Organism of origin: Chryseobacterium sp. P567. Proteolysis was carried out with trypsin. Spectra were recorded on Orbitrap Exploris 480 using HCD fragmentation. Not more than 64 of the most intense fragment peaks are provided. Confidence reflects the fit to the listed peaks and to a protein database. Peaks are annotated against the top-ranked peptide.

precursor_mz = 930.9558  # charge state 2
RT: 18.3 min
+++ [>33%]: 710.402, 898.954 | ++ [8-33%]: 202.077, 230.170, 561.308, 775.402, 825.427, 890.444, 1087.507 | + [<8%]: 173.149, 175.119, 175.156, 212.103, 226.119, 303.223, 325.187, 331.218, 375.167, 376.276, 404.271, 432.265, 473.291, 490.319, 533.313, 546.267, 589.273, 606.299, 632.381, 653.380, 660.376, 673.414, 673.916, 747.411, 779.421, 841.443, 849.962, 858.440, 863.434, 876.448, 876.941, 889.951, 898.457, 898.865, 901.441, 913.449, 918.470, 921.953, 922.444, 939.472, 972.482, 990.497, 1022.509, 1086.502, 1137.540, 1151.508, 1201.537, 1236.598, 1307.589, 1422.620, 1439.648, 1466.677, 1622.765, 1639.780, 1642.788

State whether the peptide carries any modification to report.
Reportable modification: yes; a TMT 6/10/11-plex tag on the N-terminus, oxidation on M6, deamidation on N8 and a TMT 6/10/11-plex tag on K12.

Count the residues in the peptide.
It has 12 residues.

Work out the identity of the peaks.
376.276  y1
490.319  y2
653.380  y3
710.402  y4
825.427  y5
939.472  y6
1086.502  y7
1201.537  y8
331.218  b1
432.265  b2
561.308  b3
660.376  b4
775.402  b5
922.444  b6
1151.508  b8
473.291  y2-NH3
1022.509  y7-CH4SO
1137.540  y8-CH4SO
1236.598  y9-CH4SO
858.440  b6-CH4SO
972.482  b7-CH4SO
1087.507  b8-CH4SO
1307.589  b10-CH4SO
303.223  a1
404.271  a2
533.313  a3
632.381  a4
747.411  a5
898.954  precursor-CH4SO^2
921.953  precursor-H2O^2
230.170  cleaved tag

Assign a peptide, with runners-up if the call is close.
(+229.16)-TTEVDM(+15.99)NN(+0.98)GYNK(+229.16)
Probability: 99%
Other possibilities: none close

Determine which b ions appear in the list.
b1, b2, b3, b4, b5, b6 and b8.

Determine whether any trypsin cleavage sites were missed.
It has none.